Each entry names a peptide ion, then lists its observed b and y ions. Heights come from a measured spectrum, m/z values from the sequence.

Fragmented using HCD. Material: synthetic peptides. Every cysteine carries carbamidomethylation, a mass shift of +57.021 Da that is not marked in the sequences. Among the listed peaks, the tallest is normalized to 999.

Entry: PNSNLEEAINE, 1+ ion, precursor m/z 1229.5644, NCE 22
413.178 60 b_4
526.262 130 b_5
655.305 270 b_6
784.347 300 b_7
855.384 559 b_8
968.468 999 b_9
1018.469 40 y_9
1082.511 390 b_10

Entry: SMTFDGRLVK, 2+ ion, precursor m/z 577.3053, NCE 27
147.113 979 y_1
219.080 999 b_2
246.181 200 y_2
320.127 450 b_3
359.265 40 y_3
417.745 70 y_7^2
468.269 559 y_8^2
572.388 470 y_5
582.223 60 b_5
687.415 460 y_6
834.483 410 y_7
908.429 90 b_8
935.531 609 y_8

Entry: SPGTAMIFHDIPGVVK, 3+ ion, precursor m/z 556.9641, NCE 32
147.113 450 y_1
173.128 12 y_3^2
185.092 450 b_2
242.114 137 b_3
246.181 387 y_2
343.161 62 b_4
345.250 25 y_3
402.271 37 y_4
414.198 37 b_5
432.751 362 y_8^2
471.729 12 b_9^2
499.324 712 y_5
506.285 225 y_9^2
529.242 125 b_10^2
562.827 125 y_10^2
585.784 37 b_11^2
612.408 212 y_6
628.347 212 y_11^2
658.323 37 b_7
662.821 50 b_13^2
663.866 325 y_12^2
714.389 262 y_13^2
727.435 350 y_7
742.900 999 y_14^2
791.427 87 y_15^2
805.391 12 b_8
864.494 350 y_8
1011.562 287 y_9
1057.477 25 b_10
1124.646 87 y_10
1170.561 25 b_11
1255.687 25 y_11
1324.635 12 b_13

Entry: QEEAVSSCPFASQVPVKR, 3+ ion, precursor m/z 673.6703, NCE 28
175.119 130 y_1
250.171 30 y_4^2
258.108 110 b_2
387.151 70 b_3
407.251 60 y_7^2
442.769 60 y_8^2
458.188 50 b_4
499.335 450 y_4
516.303 30 y_9^2
557.257 50 b_5
564.830 500 y_10^2
598.404 140 y_5
644.845 220 y_11^2
688.361 210 y_12^2
726.462 110 y_6
731.877 999 y_13^2
781.411 350 y_14^2
813.494 310 y_7
816.930 170 y_15^2
881.451 240 y_16^2
884.531 270 y_8
891.351 40 b_8
945.973 40 y_17^2
1031.600 70 y_9
1128.652 350 y_10
1462.747 20 y_13

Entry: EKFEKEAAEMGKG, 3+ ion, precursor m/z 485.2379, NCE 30
196.602 20 y_4^2
204.134 260 y_2
258.145 120 b_2
261.123 40 y_5^2
261.156 519 y_3
296.642 40 y_6^2
392.196 759 y_4
396.200 40 b_6^2
405.213 180 b_3
460.729 340 y_9^2
467.237 80 b_8^2
521.239 559 y_5
525.250 220 y_10^2
534.256 180 b_4
592.276 559 y_6
598.784 999 y_11^2
625.790 60 b_11^2
662.351 40 b_5
662.832 100 y_12^2
663.313 480 y_7
792.356 260 y_8
920.451 160 y_9

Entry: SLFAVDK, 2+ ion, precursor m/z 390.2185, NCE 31
147.113 360 y_1
201.123 350 b_2
262.140 999 y_2
290.160 20 y_5^2
348.192 40 b_3
361.208 659 y_3
432.245 440 y_4
579.314 709 y_5
692.398 20 y_6

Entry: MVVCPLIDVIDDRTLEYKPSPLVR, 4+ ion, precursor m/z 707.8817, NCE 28
175.119 30 y_1
231.116 420 b_2
330.185 110 b_3
334.708 40 y_6^2
398.756 20 y_7^2
480.287 30 y_8^2
490.215 40 b_4
525.295 20 y_13^3
634.355 30 y_16^3
668.409 280 y_6
672.697 30 y_17^3
700.352 20 b_6
710.392 50 y_18^3
729.925 30 y_12^2
748.086 50 y_19^3
780.437 999 y_20^3
787.438 80 y_13^2
813.436 10 b_7
833.781 430 y_21^3
844.952 40 y_14^2
866.804 170 y_22^3
899.826 20 y_23^3
901.494 80 y_15^2
928.463 10 b_8
951.028 60 y_16^2
959.567 20 y_8
1008.542 190 y_17^2
1065.084 140 y_18^2
1121.626 50 y_19^2
1170.152 280 y_20^2

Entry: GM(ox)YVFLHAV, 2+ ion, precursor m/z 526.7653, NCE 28
118.086 10 y_1
189.123 50 y_2
205.064 819 b_2
326.182 559 y_3
368.127 380 b_3
424.737 20 y_7^2
439.266 190 y_4
467.196 60 b_4
498.255 30 y_8^2
586.335 669 y_5
614.264 10 b_5
685.403 440 y_6
727.348 10 b_6
848.466 999 y_7
864.407 20 b_7